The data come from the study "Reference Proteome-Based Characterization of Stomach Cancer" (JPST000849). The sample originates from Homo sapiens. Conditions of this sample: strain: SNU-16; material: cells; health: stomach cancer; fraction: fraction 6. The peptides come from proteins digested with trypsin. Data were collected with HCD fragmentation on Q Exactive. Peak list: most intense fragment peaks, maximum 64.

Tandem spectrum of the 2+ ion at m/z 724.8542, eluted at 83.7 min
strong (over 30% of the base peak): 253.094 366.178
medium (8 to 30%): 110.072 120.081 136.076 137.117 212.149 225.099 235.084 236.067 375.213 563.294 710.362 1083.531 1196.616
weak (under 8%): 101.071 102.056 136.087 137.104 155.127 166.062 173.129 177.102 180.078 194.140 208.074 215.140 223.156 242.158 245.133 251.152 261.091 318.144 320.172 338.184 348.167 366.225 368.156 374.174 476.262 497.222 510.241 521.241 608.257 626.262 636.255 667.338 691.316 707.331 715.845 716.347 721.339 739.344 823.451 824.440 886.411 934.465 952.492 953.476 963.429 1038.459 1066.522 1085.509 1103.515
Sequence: DHIMEIFSTYGK[+8.0142], 99%
Matched intensity: 87%
Bonds covered: 11 of 11
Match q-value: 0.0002
Organism: Homo sapiens
Residues the ladder does not order: none
Labelled peaks:
- y1, 155.127
- y2, 212.149
- y3, 375.213
- y4, 476.262
- y5, 563.294
- y6, 710.362
- y7, 823.451
- y8, 952.492
- y9, 1083.531
- y10, 1196.616
- y11++, 667.338
- b2, 253.094
- b3, 366.178
- b4, 497.222
- b5, 626.262
- b6, 739.344
- b7, 886.411
- y1-H2O, 137.117
- y2-H2O, 194.140
- b2-H2O, 235.084
- b3-H2O, 348.167
- b5-H2O, 608.257
- b6-H2O, 721.339
- a2, 225.099
- a3, 338.184
- parent-H2O++, 715.845
- parent-NH3++, 716.347
- int HI-CO, 223.156
- int IM, 245.133
- int HI, 251.152
- int ME, 261.091
- int IME, 374.174
- int MEIF, 521.241
- E immonium, 102.056
- H immonium, 110.072
- F immonium, 120.081
- Y immonium, 136.076